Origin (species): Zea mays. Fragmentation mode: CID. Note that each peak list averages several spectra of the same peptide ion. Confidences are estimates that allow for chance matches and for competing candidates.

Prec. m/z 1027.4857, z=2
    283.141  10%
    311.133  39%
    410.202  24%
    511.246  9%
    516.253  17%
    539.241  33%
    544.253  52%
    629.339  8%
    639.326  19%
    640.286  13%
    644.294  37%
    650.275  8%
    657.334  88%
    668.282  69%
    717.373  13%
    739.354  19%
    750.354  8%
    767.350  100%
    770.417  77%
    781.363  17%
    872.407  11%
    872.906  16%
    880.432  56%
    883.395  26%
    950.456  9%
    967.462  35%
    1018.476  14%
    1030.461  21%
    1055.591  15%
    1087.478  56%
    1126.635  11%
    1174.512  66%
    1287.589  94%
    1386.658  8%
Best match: YFVEEVISGFDETDLYK
Confidence in the match: near certain, 99%
Chemical formula: C96H136N18O32
Monoisotopic mass: 2052.9568 Da
Bonds covered: 10 of 16
Residues the ladder does not order: Y1-F2, D11-E12, T13-K17
Identified fragments: y5 at 639.326; y7 at 883.395; y8 at 1030.461; y9 at 1087.478; y10 at 1174.512; y11 at 1287.589; y11(2+) at 644.294; y12 at 1386.658; y15(2+) at 872.407; b2 at 311.133; b3 at 410.202; b4 at 539.241; b5 at 668.282; b6 at 767.350; b7 at 880.432; b8 at 967.462; y6-18 at 750.354; b5-18 at 650.275; a2 at 283.141; a4 at 511.246; a5 at 640.286; a6 at 739.354; y15(2+) M+1 at 872.906